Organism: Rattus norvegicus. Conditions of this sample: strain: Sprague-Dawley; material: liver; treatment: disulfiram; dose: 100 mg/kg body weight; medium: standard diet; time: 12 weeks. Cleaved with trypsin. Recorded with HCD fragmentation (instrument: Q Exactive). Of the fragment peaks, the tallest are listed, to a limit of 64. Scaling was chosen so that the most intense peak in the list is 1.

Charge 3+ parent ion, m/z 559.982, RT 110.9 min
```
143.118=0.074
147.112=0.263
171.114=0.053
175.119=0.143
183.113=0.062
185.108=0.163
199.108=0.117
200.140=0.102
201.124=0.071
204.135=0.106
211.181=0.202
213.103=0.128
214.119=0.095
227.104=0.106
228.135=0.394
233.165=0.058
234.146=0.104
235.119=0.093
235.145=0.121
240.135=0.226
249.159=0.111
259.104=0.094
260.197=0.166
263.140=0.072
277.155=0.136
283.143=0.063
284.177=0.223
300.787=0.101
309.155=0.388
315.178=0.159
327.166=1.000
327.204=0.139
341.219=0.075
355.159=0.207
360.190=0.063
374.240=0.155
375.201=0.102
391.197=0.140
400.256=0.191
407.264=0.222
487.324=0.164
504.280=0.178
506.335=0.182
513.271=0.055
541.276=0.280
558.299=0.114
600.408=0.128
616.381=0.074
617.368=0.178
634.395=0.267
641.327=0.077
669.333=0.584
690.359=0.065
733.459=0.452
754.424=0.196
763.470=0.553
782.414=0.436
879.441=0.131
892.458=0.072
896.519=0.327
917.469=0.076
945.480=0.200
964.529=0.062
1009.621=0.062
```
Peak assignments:
ion	m/z
y1	147.112
y3++	204.135
y2	260.197
b3	315.178
int(VQV)	327.204
int(PEQ)	355.159
int(QVF)	375.201
int(YVQ)	391.197
y3	407.264
int(QLYV)	504.280
y4	506.335
b5	541.276
y5-NH3	617.368
y5	634.395
b6	669.333
y6	733.459
a7	754.424
b7	782.414
y7	896.519
b8	945.480
y8	1009.621
Peptide call: GTRPEQLYVQVFLK (99%)
Modifications: none | Elemental formula: C78H124N20O21 | Intensity explained: 43% | Protein: ER membrane protein complex subunit 1 (Emc1, A0A8I5ZYA8) | Species: Rattus norvegicus | Precursor neutral mass: 1676.924 Da | Residues whose order the peaks leave open: G1-R3, P4-E5